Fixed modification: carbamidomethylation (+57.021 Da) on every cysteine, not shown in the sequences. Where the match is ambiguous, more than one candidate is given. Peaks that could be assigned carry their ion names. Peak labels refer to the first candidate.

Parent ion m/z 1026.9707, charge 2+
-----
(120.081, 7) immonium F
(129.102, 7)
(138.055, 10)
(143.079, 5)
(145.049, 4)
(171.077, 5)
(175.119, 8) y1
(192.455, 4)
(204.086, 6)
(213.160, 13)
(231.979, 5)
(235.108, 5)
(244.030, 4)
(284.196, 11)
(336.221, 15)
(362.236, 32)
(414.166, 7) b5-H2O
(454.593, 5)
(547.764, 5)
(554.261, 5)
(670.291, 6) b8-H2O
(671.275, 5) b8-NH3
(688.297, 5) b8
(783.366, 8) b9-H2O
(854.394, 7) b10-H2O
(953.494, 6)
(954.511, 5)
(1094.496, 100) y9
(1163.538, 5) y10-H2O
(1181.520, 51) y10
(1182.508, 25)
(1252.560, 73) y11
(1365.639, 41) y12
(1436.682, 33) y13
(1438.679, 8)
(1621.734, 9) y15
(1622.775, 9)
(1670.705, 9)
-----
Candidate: GSEGTGQALASPGSCLEEFR [fairly confident]
Modifications: only the fixed ones | Formula: C84H133N25O33S | Precursor mass error: +2.4 ppm | Backbone bonds with an ion: 7 of 19 | Protein match: Collagen alpha-3(IV) chain (COL4A3, Q01955) | Organism: Homo sapiens | Residues the ladder does not order: G1-T5, G6-Q7, P12-F19

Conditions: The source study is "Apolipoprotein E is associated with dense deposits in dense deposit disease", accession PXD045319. The sample was obtained from Homo sapiens. The sample: material: laser-microdissected glomeruli (FFPE kidney biopsy). The enzyme used for digestion was trypsin.